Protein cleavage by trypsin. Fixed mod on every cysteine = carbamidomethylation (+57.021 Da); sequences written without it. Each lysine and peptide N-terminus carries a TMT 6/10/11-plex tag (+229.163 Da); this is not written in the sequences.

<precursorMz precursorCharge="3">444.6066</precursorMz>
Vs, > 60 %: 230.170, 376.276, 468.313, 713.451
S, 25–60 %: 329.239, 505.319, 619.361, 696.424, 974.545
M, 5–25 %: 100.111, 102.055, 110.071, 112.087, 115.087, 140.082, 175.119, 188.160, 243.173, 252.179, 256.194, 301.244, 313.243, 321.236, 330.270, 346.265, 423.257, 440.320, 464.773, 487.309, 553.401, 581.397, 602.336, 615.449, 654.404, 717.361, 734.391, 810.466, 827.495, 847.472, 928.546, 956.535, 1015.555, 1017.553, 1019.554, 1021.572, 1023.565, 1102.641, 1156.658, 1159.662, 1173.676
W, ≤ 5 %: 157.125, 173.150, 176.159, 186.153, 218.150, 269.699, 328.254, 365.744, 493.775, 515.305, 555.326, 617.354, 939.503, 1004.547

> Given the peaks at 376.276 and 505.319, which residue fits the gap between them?
For a gap of 129.043, the match is glutamate (E), with residue mass 129.043.

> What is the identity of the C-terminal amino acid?
That is lysine (K).

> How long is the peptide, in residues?
7 residues.

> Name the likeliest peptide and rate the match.
- VRLDNEK (99%)

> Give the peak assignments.
230.170 (whole tag); 713.451 (b4); 468.313 (b2-NH3); 376.276 (y1); 619.361 (y3); 696.424 (b4-NH3); 329.239 (b1); 505.319 (y2); 243.173 (b2++); 581.397 (b3-NH3); 602.336 (y3-NH3); 102.055 (imm. E); 301.244 (a1); 487.309 (y2-H2O); 734.391 (y4); 956.535 (b6); 112.087 (imm. R-NH3); 847.472 (y5); 717.361 (y4-NH3); 827.495 (b5); 810.466 (b5-NH3); 928.546 (a6); 939.503 (b6-NH3); 493.775 (y6-NH3++)

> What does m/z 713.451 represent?
m/z 713.451 is labelled b4, which refers to the first 4 residues (VRLD), charge 1+.

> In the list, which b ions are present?
b1, b2, b4, b5 and b6.

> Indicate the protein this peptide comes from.
Cyclin-dependent kinase 12 (CDK12, Q9NYV4), residues 758 to 764; it is shared, with other genes numbering 1.